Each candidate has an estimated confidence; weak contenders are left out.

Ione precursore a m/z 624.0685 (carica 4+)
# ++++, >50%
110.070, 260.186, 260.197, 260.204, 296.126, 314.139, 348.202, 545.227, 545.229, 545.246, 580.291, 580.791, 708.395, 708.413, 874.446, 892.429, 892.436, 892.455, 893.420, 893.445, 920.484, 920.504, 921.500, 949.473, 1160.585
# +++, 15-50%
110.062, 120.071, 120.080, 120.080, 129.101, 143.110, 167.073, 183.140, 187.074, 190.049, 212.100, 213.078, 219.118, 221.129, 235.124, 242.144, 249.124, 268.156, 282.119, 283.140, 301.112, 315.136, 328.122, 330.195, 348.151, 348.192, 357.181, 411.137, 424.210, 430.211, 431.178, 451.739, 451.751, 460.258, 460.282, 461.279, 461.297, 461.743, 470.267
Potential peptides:
1) PLHPGGAFDPLGLADDPDTFAELK (confidence 0.90)
Explained intensity: 30%; Cleavages seen: 7 of 23; Specificity: one end was not made by the enzyme
Labelled peaks: y2 260.197, y4 460.282, y6 708.395, y8 920.484, b3 348.202, b9 892.429, b12 2+ 580.291, b18 2+ 893.420, y1-H2O 129.101, y8-H2O 2+ 451.739, b3-H2O 330.195, PGGA internal 283.140, PGGAF internal 430.211, Imm-H 110.070, Imm-F 120.080, b12 2+ isotope 580.791

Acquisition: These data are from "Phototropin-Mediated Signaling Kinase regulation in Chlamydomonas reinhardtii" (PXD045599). The sample was obtained from Chlamydomonas reinhardtii. Protease: trypsin. The spectra were recorded on TripleTOF 5600.